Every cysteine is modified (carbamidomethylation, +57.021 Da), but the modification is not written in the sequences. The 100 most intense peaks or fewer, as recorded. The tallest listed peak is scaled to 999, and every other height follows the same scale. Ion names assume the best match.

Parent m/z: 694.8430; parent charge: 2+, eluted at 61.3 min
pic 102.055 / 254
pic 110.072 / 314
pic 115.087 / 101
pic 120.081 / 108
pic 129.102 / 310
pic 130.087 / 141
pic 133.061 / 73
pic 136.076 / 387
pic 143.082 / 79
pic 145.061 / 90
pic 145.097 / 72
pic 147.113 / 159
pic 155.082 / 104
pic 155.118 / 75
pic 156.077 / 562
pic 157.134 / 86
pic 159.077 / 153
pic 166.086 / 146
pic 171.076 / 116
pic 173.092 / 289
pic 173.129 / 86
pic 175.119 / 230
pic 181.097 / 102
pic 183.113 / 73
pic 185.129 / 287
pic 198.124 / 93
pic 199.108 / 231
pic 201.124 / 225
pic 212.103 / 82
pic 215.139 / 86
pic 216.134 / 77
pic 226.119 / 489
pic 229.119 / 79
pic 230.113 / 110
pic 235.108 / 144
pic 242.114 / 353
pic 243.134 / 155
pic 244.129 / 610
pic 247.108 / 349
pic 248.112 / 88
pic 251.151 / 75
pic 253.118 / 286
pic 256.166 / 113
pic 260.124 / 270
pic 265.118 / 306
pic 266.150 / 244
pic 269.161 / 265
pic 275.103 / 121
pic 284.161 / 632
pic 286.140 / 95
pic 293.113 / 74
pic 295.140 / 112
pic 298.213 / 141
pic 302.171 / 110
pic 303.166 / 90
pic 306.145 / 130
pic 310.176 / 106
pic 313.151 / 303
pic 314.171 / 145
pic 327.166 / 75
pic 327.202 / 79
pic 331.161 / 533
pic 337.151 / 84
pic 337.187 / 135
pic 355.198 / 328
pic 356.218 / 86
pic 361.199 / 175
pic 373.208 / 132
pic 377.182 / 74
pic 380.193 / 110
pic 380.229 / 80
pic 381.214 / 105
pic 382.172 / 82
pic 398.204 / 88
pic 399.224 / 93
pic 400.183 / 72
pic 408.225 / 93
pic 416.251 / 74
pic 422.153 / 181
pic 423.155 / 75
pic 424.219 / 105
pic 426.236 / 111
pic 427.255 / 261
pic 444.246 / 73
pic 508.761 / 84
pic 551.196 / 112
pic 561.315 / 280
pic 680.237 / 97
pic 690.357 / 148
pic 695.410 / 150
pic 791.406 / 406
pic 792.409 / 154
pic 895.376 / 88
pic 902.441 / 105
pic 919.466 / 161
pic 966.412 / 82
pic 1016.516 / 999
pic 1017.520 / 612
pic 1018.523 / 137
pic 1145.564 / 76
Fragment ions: 175.119 is y1; 361.199 is y2; 561.315 is y4; 690.357 is y5; 791.406 is y6; 919.466 is y7; 1016.516 is y8; 508.761 is y8++; 1145.564 is y9; 145.061 is b2; 244.129 is b3; 902.441 is y7-NH3; 226.119 is b3-H2O; 216.134 is a3; 286.140 is internal GVE; 327.166 is internal PQT; 102.055 is imm. E; 792.409 is y6 isotope; 1017.520 is y8 isotope; 1018.523 is y8 2nd isotope
Peptide candidates:
1. SGVEPQTETVWR - 0.99
Modifications: none; Monoisotopic mass: 1387.6732 Da; Precursor error: -1.3 ppm; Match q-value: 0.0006; Neutral mass: 1387.671 Da; Cleavage: one end was not made by the enzyme; Order not shown by the fragments: S1-G2, T9-V10

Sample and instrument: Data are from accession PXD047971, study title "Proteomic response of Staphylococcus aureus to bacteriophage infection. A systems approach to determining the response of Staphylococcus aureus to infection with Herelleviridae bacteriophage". Source organism: Staphylococcus aureus. Digestion: trypsin. Mass spectrometer used: Q Exactive HF.